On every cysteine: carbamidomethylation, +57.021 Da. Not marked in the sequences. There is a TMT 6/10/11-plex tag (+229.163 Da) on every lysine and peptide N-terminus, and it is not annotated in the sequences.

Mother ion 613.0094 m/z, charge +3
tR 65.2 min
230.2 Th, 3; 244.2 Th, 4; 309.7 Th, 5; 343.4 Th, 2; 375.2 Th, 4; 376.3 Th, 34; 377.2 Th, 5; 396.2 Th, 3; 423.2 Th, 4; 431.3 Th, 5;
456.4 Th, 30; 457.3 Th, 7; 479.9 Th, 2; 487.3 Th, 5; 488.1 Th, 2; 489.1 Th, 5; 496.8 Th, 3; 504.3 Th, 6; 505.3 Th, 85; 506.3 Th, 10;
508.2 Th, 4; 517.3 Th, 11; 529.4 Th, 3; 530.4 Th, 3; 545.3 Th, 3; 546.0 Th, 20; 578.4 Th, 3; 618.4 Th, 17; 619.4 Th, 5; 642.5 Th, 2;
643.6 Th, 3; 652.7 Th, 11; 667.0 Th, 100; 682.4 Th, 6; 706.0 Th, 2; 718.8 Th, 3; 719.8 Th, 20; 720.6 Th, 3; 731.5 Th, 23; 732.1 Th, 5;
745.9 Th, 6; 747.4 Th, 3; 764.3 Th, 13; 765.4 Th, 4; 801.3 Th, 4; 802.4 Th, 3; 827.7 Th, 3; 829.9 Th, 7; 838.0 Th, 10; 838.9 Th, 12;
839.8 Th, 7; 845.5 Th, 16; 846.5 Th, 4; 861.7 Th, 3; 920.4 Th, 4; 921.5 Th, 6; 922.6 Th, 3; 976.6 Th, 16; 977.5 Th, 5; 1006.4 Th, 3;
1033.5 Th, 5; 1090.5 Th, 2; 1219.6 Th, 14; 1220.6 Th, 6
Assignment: LIPEYMGGEIEK [99%]
Mods: only the fixed ones
Chemical formula: C78[13C]8H139N15[15N]2O24S
Precursor error: -2.4 ppm
Bonds covered: 10 of 11
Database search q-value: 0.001
Neutral mass: 1836.006 Da
Residues whose order the peaks leave open: P3-E4
Fragment annotation:
309.7 y3(2+)
343.4 b1
376.3 y1
377.2 y1 iso1
431.3 y6(2+)
456.4 b2
457.3 b2 iso1
487.3 y2-H2O
488.1 y2-H2O iso1
496.8 y7(2+)
505.3 y2
506.3 y2 iso1
517.3 b7(2+)
546.0 b8(2+)
578.4 y8(2+)
618.4 y3
619.4 y3 iso1
667.0 b10(2+)
731.5 b11(2+)
747.4 y4
845.5 b5
846.5 b5 iso1
976.6 b6
977.5 b6 iso1
1033.5 b7
1090.5 b8
1219.6 b9
1220.6 b9 iso1

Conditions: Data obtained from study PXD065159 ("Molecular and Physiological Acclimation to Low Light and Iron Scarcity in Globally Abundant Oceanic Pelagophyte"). Sampled organism(s): Pelagomonas calceolata. Sample conditions: strain: CCMP1756; material: cells; medium: Aquil synthetic seawater; mixed conditions: iron replete, deplete and resupply at high and low light, day and night, plus pooled reference; fraction: 10. Digestion: trypsin. The measurements used LTQ Orbitrap Velos as the mass spectrometer and CID for fragmentation. Fragments were measured at unit resolution, so match them within 0.5 m/z.